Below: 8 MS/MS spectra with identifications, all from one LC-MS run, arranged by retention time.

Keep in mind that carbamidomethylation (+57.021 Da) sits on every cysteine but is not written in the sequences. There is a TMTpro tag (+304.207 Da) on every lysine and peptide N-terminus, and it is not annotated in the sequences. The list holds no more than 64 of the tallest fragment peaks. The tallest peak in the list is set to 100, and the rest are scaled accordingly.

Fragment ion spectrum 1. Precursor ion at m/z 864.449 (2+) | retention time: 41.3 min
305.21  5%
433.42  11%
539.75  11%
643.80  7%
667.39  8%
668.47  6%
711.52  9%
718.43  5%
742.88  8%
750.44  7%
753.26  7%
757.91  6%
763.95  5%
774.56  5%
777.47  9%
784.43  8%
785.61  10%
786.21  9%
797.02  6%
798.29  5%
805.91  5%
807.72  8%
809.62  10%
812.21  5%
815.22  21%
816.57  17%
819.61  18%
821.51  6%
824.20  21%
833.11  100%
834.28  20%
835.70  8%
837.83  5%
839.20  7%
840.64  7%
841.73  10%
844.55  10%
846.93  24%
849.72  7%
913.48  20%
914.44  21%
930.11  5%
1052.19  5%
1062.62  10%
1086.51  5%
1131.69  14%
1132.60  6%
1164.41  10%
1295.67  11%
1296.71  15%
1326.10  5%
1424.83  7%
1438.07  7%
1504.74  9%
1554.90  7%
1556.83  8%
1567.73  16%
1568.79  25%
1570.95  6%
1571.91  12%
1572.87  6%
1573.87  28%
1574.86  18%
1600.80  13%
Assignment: QYAMDYSNK, probability 0.90
Formula: C64[13C]14H120N14[15N]4O23S
Bonds covered: 3 of 8
Source protein: Interferon-induced protein with tetratricopeptide repeats 3 (IFIT3, O14879)
Residues: 312-320
Measured neutral mass: 1726.883 Da
Order taken from the database: Y2-A3, M4-D5, Y6-K9
Fragment assignments:
305.21  5% <?>
433.42  11% <b1 or y1-18>
539.75  11% <?>
643.80  7% <?>
667.39  8% <b3>
668.47  6% <?>
711.52  9% <?>
718.43  5% <?>
742.88  8% <?>
750.44  7% <?>
753.26  7% <?>
757.91  6% <?>
763.95  5% <?>
774.56  5% <?>
777.47  9% <?>
784.43  8% <?>
785.61  10% <?>
786.21  9% <?>
797.02  6% <?>
798.29  5% <?>
805.91  5% <?>
807.72  8% <?>
809.62  10% <?>
812.21  5% <?>
815.22  21% <?>
816.57  17% <?>
819.61  18% <?>
821.51  6% <?>
824.20  21% <?>
833.11  100% <?>
834.28  20% <?>
835.70  8% <?>
837.83  5% <?>
839.20  7% <?>
840.64  7% <?>
841.73  10% <?>
844.55  10% <?>
846.93  24% <?>
849.72  7% <?>
913.48  20% <b5>
914.44  21% <?>
930.11  5% <?>
1052.19  5% <?>
1062.62  10% <?>
1086.51  5% <?>
1131.69  14% <?>
1132.60  6% <?>
1164.41  10% <?>
1295.67  11% <y8>
1296.71  15% <?>
1326.10  5% <?>
1424.83  7% <?>
1438.07  7% <?>
1504.74  9% <?>
1554.90  7% <?>
1556.83  8% <?>
1567.73  16% <?>
1568.79  25% <?>
1570.95  6% <?>
1571.91  12% <?>
1572.87  6% <?>
1573.87  28% <?>
1574.86  18% <?>
1600.80  13% <?>

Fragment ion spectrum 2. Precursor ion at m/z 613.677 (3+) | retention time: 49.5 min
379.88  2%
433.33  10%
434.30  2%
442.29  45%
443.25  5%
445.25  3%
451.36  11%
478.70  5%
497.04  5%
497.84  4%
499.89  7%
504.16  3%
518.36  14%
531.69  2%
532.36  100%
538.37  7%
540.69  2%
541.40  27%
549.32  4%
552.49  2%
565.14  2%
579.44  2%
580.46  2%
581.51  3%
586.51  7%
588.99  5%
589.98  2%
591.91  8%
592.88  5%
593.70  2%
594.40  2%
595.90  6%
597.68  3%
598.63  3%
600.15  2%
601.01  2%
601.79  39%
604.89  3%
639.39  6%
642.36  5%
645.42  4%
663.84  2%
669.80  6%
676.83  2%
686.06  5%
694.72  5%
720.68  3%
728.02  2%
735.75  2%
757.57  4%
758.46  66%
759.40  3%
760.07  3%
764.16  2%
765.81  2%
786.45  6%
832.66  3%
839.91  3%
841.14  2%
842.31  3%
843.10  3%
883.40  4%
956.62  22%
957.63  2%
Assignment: EPNLPTPM(ox)TSK, probability 0.99
Formula: C68[13C]14H137N15[15N]4O25S
Bonds covered: 7 of 10
Source protein: Trinucleotide repeat-containing gene 6B protein (TNRC6B, Q9UPQ9)
Residues: 922-932
Measured neutral mass: 1838.009 Da
Order taken from the database: E1-N3, P5-T6
Fragment assignments:
379.88  2% <?>
433.33  10% <y1-18 or y5-18^2>
434.30  2% <?>
442.29  45% <y5^2>
443.25  5% <?>
445.25  3% <?>
451.36  11% <y1>
478.70  5% <?>
497.04  5% <?>
497.84  4% <?>
499.89  7% <?>
504.16  3% <?>
518.36  14% <b7-18^2>
531.69  2% <?>
532.36  100% <y7-18^2>
538.37  7% <y2>
540.69  2% <?>
541.40  27% <y7^2>
549.32  4% <?>
552.49  2% <?>
565.14  2% <?>
579.44  2% <?>
580.46  2% <?>
581.51  3% <?>
586.51  7% <?>
588.99  5% <?>
589.98  2% <?>
591.91  8% <?>
592.88  5% <?>
593.70  2% <?>
594.40  2% <?>
595.90  6% <?>
597.68  3% <?>
598.63  3% <?>
600.15  2% <?>
601.01  2% <?>
601.79  39% <?>
604.89  3% <?>
639.39  6% <y3>
642.36  5% <?>
645.42  4% <b3>
663.84  2% <?>
669.80  6% <?>
676.83  2% <?>
686.06  5% <?>
694.72  5% <?>
720.68  3% <?>
728.02  2% <?>
735.75  2% <?>
757.57  4% <?>
758.46  66% <b4>
759.40  3% <b4 isotope>
760.07  3% <?>
764.16  2% <?>
765.81  2% <?>
786.45  6% <y4>
832.66  3% <?>
839.91  3% <?>
841.14  2% <?>
842.31  3% <?>
843.10  3% <?>
883.40  4% <?>
956.62  22% <b6>
957.63  2% <b6 isotope>

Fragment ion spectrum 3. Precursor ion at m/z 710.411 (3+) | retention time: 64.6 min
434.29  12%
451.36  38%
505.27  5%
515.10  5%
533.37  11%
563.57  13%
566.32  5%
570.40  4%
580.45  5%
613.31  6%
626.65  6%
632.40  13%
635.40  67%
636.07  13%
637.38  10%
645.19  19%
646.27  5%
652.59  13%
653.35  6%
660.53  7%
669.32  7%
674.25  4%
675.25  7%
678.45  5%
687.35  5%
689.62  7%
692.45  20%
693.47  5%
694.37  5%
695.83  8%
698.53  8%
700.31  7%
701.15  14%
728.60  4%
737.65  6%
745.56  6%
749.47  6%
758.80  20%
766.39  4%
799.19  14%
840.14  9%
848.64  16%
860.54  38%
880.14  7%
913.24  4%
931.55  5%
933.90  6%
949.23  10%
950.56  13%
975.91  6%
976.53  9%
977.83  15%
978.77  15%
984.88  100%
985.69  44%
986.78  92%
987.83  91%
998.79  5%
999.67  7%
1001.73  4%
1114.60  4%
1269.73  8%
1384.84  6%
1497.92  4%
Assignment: EVVLDANTTQFKR, probability 0.99
Formula: C82[13C]14H159N21[15N]4O28
Bonds covered: 6 of 12
Source protein: 1-phosphatidylinositol 4,5-bisphosphate phosphodiesterase beta-3 (PLCB3, Q01970)
Residues: 1070-1082
Measured neutral mass: 2128.211 Da
Order taken from the database: N7-R13
Fragment assignments:
434.29  12% <b1>
451.36  38% <?>
505.27  5% <a2>
515.10  5% <?>
533.37  11% <b2>
563.57  13% <?>
566.32  5% <?>
570.40  4% <?>
580.45  5% <?>
613.31  6% <?>
626.65  6% <?>
632.40  13% <b3>
635.40  67% <y8^2>
636.07  13% <?>
637.38  10% <?>
645.19  19% <?>
646.27  5% <?>
652.59  13% <?>
653.35  6% <?>
660.53  7% <?>
669.32  7% <?>
674.25  4% <?>
675.25  7% <?>
678.45  5% <?>
687.35  5% <?>
689.62  7% <?>
692.45  20% <?>
693.47  5% <?>
694.37  5% <?>
695.83  8% <?>
698.53  8% <?>
700.31  7% <?>
701.15  14% <?>
728.60  4% <?>
737.65  6% <?>
745.56  6% <b4>
749.47  6% <y10^2>
758.80  20% <?>
766.39  4% <?>
799.19  14% <y11^2>
840.14  9% <?>
848.64  16% <y12^2>
860.54  38% <b5>
880.14  7% <?>
913.24  4% <?>
931.55  5% <b6>
933.90  6% <?>
949.23  10% <?>
950.56  13% <?>
975.91  6% <?>
976.53  9% <?>
977.83  15% <?>
978.77  15% <?>
984.88  100% <?>
985.69  44% <?>
986.78  92% <?>
987.83  91% <?>
998.79  5% <?>
999.67  7% <?>
1001.73  4% <?>
1114.60  4% <?>
1269.73  8% <y8>
1384.84  6% <y9>
1497.92  4% <y10>

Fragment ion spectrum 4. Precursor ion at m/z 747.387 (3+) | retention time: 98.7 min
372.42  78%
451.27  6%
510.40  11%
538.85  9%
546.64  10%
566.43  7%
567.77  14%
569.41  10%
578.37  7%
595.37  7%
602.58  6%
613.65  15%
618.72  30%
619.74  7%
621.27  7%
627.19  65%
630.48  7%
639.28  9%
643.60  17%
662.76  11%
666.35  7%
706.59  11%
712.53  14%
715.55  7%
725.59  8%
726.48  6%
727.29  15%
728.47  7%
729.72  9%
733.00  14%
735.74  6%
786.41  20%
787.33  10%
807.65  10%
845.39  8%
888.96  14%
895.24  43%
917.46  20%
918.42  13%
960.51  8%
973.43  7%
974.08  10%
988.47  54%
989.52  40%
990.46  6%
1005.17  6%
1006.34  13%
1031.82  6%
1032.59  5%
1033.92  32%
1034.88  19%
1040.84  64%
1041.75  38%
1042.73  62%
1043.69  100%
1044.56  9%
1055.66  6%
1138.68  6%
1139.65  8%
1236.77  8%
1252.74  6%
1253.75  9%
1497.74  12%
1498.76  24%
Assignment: CSSFMAPPVTDLGELRR, probability 0.99
Formula: C90[13C]7H159N25[15N]2O29S2
Bonds covered: 9 of 16
Source protein: Oxygen-dependent coproporphyrinogen-III oxidase, mitochondrial (CPOX, P36551)
Residues: 127-143
Measured neutral mass: 2239.139 Da
Order taken from the database: C1-S2, P8-D11, G13-R16
Fragment assignments:
372.42  78% <y6^2>
451.27  6% <?>
510.40  11% <?>
538.85  9% <?>
546.64  10% <?>
566.43  7% <?>
567.77  14% <?>
569.41  10% <y10-18^2>
578.37  7% <y10^2>
595.37  7% <?>
602.58  6% <?>
613.65  15% <?>
618.72  30% <?>
619.74  7% <?>
621.27  7% <b3-18>
627.19  65% <y11^2>
630.48  7% <y5>
639.28  9% <b3>
643.60  17% <?>
662.76  11% <y12^2>
666.35  7% <?>
706.59  11% <?>
712.53  14% <?>
715.55  7% <?>
725.59  8% <y6-18>
726.48  6% <?>
727.29  15% <?>
728.47  7% <?>
729.72  9% <?>
733.00  14% <?>
735.74  6% <?>
786.41  20% <b4>
787.33  10% <b4 isotope>
807.65  10% <?>
845.39  8% <y15^2>
888.96  14% <?>
895.24  43% <?>
917.46  20% <b5>
918.42  13% <b5 isotope>
960.51  8% <a6>
973.43  7% <?>
974.08  10% <?>
988.47  54% <b6>
989.52  40% <b6 isotope>
990.46  6% <?>
1005.17  6% <?>
1006.34  13% <?>
1031.82  6% <?>
1032.59  5% <?>
1033.92  32% <b16^2>
1034.88  19% <?>
1040.84  64% <?>
1041.75  38% <?>
1042.73  62% <?>
1043.69  100% <?>
1044.56  9% <?>
1055.66  6% <?>
1138.68  6% <y10-17>
1139.65  8% <?>
1236.77  8% <?>
1252.74  6% <y11>
1253.75  9% <?>
1497.74  12% <b11>
1498.76  24% <?>

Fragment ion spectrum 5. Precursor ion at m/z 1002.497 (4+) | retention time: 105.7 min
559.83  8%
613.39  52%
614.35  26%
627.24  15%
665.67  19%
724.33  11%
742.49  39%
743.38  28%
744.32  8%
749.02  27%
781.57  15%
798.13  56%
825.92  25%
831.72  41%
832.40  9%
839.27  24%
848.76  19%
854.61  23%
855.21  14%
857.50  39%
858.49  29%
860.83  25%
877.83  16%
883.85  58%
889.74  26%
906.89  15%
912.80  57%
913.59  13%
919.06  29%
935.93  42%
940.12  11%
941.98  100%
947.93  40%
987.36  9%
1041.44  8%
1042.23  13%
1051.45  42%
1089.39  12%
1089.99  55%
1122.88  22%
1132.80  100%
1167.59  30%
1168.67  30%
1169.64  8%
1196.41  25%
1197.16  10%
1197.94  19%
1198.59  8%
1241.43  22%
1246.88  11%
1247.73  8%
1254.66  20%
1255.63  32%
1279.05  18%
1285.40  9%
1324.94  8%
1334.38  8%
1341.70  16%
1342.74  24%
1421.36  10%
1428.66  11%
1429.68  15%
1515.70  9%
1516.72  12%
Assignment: KKYNDDSDDSYFTSSSSYFDEPVELR, probability 0.99
Formula: C159[13C]21H267N35[15N]6O61
Bonds covered: 14 of 25
Source protein: ADP-ribosylation factor GTPase-activating protein 3 (ARFGAP3, Q9NP61)
Residues: 339-364
Measured neutral mass: 4005.959 Da
Order taken from the database: K1-D5, S7-D8, D9-S10, Y11-F12, Y18-F19, P22-V23, E24-R26
Fragment assignments:
559.83  8% <?>
613.39  52% <y5>
614.35  26% <y5 isotope>
627.24  15% <?>
665.67  19% <?>
724.33  11% <b4^2 or y6-18>
742.49  39% <y6>
743.38  28% <?>
744.32  8% <?>
749.02  27% <?>
781.57  15% <b5^2>
798.13  56% <?>
825.92  25% <?>
831.72  41% <b13^3>
832.40  9% <?>
839.27  24% <b6^2>
848.76  19% <?>
854.61  23% <?>
855.21  14% <?>
857.50  39% <y7>
858.49  29% <?>
860.83  25% <?>
877.83  16% <?>
883.85  58% <?>
889.74  26% <b15^3>
906.89  15% <?>
912.80  57% <?>
913.59  13% <?>
919.06  29% <?>
935.93  42% <?>
940.12  11% <b8^2>
941.98  100% <?>
947.93  40% <b17^3>
987.36  9% <?>
1041.44  8% <b10^2>
1042.23  13% <?>
1051.45  42% <?>
1089.39  12% <b20^3>
1089.99  55% <?>
1122.88  22% <b11^2 or y19^2>
1132.80  100% <?>
1167.59  30% <y9>
1168.67  30% <?>
1169.64  8% <?>
1196.41  25% <b12^2>
1197.16  10% <?>
1197.94  19% <b23^3>
1198.59  8% <?>
1241.43  22% <?>
1246.88  11% <b13^2>
1247.73  8% <?>
1254.66  20% <y10>
1255.63  32% <?>
1279.05  18% <?>
1285.40  9% <?>
1324.94  8% <?>
1334.38  8% <?>
1341.70  16% <y11>
1342.74  24% <?>
1421.36  10% <?>
1428.66  11% <y12>
1429.68  15% <?>
1515.70  9% <y13>
1516.72  12% <?>

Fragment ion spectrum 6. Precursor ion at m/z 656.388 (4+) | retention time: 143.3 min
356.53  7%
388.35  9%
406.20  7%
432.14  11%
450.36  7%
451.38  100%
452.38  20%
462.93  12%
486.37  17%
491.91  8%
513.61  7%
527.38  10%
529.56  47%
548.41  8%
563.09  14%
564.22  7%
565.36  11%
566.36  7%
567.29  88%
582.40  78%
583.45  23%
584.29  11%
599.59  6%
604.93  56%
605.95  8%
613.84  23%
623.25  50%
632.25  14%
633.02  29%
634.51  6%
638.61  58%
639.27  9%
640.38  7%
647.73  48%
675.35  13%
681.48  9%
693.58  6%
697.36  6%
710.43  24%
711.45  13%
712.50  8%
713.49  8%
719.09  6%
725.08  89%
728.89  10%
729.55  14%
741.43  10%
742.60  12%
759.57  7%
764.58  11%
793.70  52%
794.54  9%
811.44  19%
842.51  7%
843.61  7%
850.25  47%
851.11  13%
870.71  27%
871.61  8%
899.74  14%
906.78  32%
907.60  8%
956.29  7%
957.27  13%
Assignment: QTVLDKYELLTQMK, probability 0.99
Formula: C100[13C]21H203N21[15N]6O33S
Bonds covered: 8 of 13
Source protein: Vacuolar protein sorting-associated protein 37A (VPS37A, Q8NEZ2)
Residues: 295-308
Measured neutral mass: 2621.523 Da
Order taken from the database: Q1-K6
Fragment assignments:
356.53  7% <?>
388.35  9% <?>
406.20  7% <y4^2>
432.14  11% <?>
450.36  7% <?>
451.38  100% <y1>
452.38  20% <y1 isotope>
462.93  12% <y5^2>
486.37  17% <?>
491.91  8% <?>
513.61  7% <?>
527.38  10% <?>
529.56  47% <?>
548.41  8% <?>
563.09  14% <?>
564.22  7% <?>
565.36  11% <y2-17>
566.36  7% <?>
567.29  88% <?>
582.40  78% <y2>
583.45  23% <y2 isotope>
584.29  11% <?>
599.59  6% <?>
604.93  56% <?>
605.95  8% <?>
613.84  23% <?>
623.25  50% <?>
632.25  14% <?>
633.02  29% <?>
634.51  6% <?>
638.61  58% <?>
639.27  9% <?>
640.38  7% <?>
647.73  48% <b6^2>
675.35  13% <?>
681.48  9% <?>
693.58  6% <?>
697.36  6% <?>
710.43  24% <y3>
711.45  13% <y3 isotope>
712.50  8% <?>
713.49  8% <?>
719.09  6% <?>
725.08  89% <?>
728.89  10% <b7^2>
729.55  14% <?>
741.43  10% <?>
742.60  12% <?>
759.57  7% <?>
764.58  11% <?>
793.70  52% <b8^2>
794.54  9% <?>
811.44  19% <y4>
842.51  7% <?>
843.61  7% <?>
850.25  47% <b9^2>
851.11  13% <?>
870.71  27% <?>
871.61  8% <?>
899.74  14% <?>
906.78  32% <b10^2>
907.60  8% <?>
956.29  7% <?>
957.27  13% <b11^2>

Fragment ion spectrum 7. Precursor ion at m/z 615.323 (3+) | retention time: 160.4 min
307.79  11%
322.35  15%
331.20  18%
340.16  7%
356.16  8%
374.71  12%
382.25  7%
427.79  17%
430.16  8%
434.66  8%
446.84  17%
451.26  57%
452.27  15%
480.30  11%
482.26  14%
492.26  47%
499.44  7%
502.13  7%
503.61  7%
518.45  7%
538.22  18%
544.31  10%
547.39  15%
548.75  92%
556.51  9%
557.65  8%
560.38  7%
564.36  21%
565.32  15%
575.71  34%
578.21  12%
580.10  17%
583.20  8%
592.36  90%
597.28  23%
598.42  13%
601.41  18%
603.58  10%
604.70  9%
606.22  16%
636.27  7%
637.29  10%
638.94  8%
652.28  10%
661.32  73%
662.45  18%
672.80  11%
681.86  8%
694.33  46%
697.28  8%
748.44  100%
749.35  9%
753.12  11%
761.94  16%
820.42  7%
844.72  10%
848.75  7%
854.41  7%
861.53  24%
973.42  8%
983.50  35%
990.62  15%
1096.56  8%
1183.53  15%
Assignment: ELFCELSPLEFR, probability 0.99
Formula: C78[13C]7H131N17[15N]2O24S
Bonds covered: 9 of 11
Source protein: Pleckstrin homology domain-containing family M member 1 (PLEKHM1, Q9Y4G2)
Residues: 552-563
Measured neutral mass: 1842.947 Da
Order taken from the database: E1-L2, F11-R12
Fragment assignments:
307.79  11% <?>
322.35  15% <y2>
331.20  18% <y5^2>
340.16  7% <?>
356.16  8% <?>
374.71  12% <y6^2>
382.25  7% <?>
427.79  17% <?>
430.16  8% <?>
434.66  8% <?>
446.84  17% <?>
451.26  57% <y3>
452.27  15% <y3 isotope>
480.30  11% <?>
482.26  14% <?>
492.26  47% <b5^2>
499.44  7% <?>
502.13  7% <?>
503.61  7% <?>
518.45  7% <?>
538.22  18% <?>
544.31  10% <?>
547.39  15% <b2>
548.75  92% <b6^2>
556.51  9% <?>
557.65  8% <?>
560.38  7% <?>
564.36  21% <y4>
565.32  15% <?>
575.71  34% <y9^2>
578.21  12% <?>
580.10  17% <?>
583.20  8% <?>
592.36  90% <b7^2>
597.28  23% <?>
598.42  13% <?>
601.41  18% <?>
603.58  10% <?>
604.70  9% <?>
606.22  16% <?>
636.27  7% <?>
637.29  10% <?>
638.94  8% <?>
652.28  10% <?>
661.32  73% <y5>
662.45  18% <y5 isotope>
672.80  11% <?>
681.86  8% <?>
694.33  46% <b3>
697.28  8% <?>
748.44  100% <y6>
749.35  9% <y6 isotope>
753.12  11% <b10-18^2>
761.94  16% <b10^2>
820.42  7% <?>
844.72  10% <?>
848.75  7% <?>
854.41  7% <b4>
861.53  24% <y7>
973.42  8% <?>
983.50  35% <b5>
990.62  15% <y8>
1096.56  8% <b6>
1183.53  15% <b7>

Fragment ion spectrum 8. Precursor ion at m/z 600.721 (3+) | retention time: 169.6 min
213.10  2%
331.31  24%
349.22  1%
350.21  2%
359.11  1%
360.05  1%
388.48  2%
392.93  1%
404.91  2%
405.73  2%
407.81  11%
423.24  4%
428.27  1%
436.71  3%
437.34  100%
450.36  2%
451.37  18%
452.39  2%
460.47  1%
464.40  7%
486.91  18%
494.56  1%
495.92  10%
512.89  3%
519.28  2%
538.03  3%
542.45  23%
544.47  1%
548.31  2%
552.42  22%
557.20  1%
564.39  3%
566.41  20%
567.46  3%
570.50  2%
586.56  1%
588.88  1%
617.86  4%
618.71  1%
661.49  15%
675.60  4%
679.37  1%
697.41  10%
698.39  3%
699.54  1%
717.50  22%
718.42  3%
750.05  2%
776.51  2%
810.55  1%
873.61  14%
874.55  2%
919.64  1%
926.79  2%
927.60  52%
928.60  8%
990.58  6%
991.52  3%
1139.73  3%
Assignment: VLSLPLPDPLK, probability 0.99
Formula: C73[13C]14H148N14[15N]4O21
Bonds covered: 7 of 10
Source protein: Protein-L-isoaspartate O-methyltransferase domain-containing protein 2 (PCMTD2, Q9NV79)
Residues: 342-352
Measured neutral mass: 1799.141 Da
Order taken from the database: V1-L4
Fragment assignments:
213.10  2% <?>
331.31  24% <y3^2>
349.22  1% <?>
350.21  2% <?>
359.11  1% <?>
360.05  1% <?>
388.48  2% <?>
392.93  1% <?>
404.91  2% <?>
405.73  2% <?>
407.81  11% <b5^2>
423.24  4% <?>
428.27  1% <?>
436.71  3% <?>
437.34  100% <y5^2>
450.36  2% <?>
451.37  18% <y1>
452.39  2% <y1 isotope>
460.47  1% <?>
464.40  7% <b6^2>
486.91  18% <?>
494.56  1% <?>
495.92  10% <?>
512.89  3% <b7^2>
519.28  2% <?>
538.03  3% <?>
542.45  23% <y7^2>
544.47  1% <?>
548.31  2% <?>
552.42  22% <?>
557.20  1% <?>
564.39  3% <y2>
566.41  20% <?>
567.46  3% <?>
570.50  2% <?>
586.56  1% <?>
588.88  1% <?>
617.86  4% <?>
618.71  1% <?>
661.49  15% <y3>
675.60  4% <b10^2>
679.37  1% <?>
697.41  10% <?>
698.39  3% <?>
699.54  1% <?>
717.50  22% <b4>
718.42  3% <b4 isotope>
750.05  2% <?>
776.51  2% <?>
810.55  1% <?>
873.61  14% <y5>
874.55  2% <y5 isotope>
919.64  1% <?>
926.79  2% <?>
927.60  52% <b6>
928.60  8% <b6 isotope>
990.58  6% <?>
991.52  3% <?>
1139.73  3% <b8>

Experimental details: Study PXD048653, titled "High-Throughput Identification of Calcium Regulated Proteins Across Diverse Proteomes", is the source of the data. The sample was obtained from Homo sapiens. HEK293T lysate mixed with EGTA, CaCl2, MgCl2 or both, heated 42-62 °C, soluble fraction collected; reduced, alkylated, SP3 cleanup, LysC/trypsin digestion, TMTpro labelling, fractionation; Orbitrap Eclipse LC-MS/MS. The sample: strain: HEK293T; material: cell lysate, soluble fraction after heating; treatment: thermal gradient 42-62 °C (PISA); fraction: 3. Proteolysis: trypsin. Fragmentation: CID; instrument: Orbitrap Eclipse. Fragments were measured at unit resolution, so match them within 0.5 m/z.